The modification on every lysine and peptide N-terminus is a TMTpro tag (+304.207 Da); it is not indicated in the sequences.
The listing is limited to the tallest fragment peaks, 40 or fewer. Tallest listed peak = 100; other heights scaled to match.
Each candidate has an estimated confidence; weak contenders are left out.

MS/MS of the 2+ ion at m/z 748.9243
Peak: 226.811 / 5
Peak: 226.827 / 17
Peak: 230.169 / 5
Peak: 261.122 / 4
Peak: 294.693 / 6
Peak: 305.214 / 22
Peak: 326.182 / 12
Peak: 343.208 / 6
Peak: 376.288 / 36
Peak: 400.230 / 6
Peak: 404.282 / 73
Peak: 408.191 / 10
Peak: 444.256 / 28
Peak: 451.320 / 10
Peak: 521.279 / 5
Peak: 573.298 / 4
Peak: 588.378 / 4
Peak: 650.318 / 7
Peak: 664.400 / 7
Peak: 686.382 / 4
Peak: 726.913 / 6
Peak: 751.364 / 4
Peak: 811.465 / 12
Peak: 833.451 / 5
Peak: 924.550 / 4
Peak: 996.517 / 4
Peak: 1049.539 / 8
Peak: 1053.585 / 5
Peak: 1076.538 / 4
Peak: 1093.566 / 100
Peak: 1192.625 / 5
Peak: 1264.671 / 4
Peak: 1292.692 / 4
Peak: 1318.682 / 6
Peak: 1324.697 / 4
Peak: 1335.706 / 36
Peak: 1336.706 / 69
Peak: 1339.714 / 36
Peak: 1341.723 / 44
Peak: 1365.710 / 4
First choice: VPYFIETPAR 0.99
Mods: only the fixed ones
Molecular formula: C65[13C]7H110N14[15N]2O18
Calculated monoisotopic mass: 1495.8360 Da
Matched intensity: 56%
Bonds covered: 7 of 9
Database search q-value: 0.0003
Neutral mass: 1495.834 Da
Order taken from the database: P8-R10
Fragment ions:
- 261.122: internal-PY
- 305.214: cleaved tag
- 326.182: y3-NH3
- 343.208: y3
- 376.288: a1
- 404.282: b1
- 408.191: internal-PYF
- 444.256: y4
- 521.279: internal-PYFI
- 573.298: y5
- 650.318: internal-PYFIE
- 664.400: b3
- 686.382: y6
- 751.364: internal-PYFIET
- 811.465: b4
- 833.451: y7
- 924.550: b5
- 996.517: y8
- 1053.585: b6
- 1076.538: y9-NH3
- 1093.566: y9

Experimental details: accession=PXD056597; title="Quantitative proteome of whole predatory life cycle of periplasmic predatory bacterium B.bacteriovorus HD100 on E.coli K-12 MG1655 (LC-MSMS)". The analysed material came from Bdellovibrio bacteriovorus HD100. Recorded for this sample: strain: HD100 and K-12 MG1655; material: cell pellet; genotype: wild type; medium: Ca/HEPES buffer. The peptides come from proteins digested with trypsin. Source instrument: Orbitrap Fusion Lumos.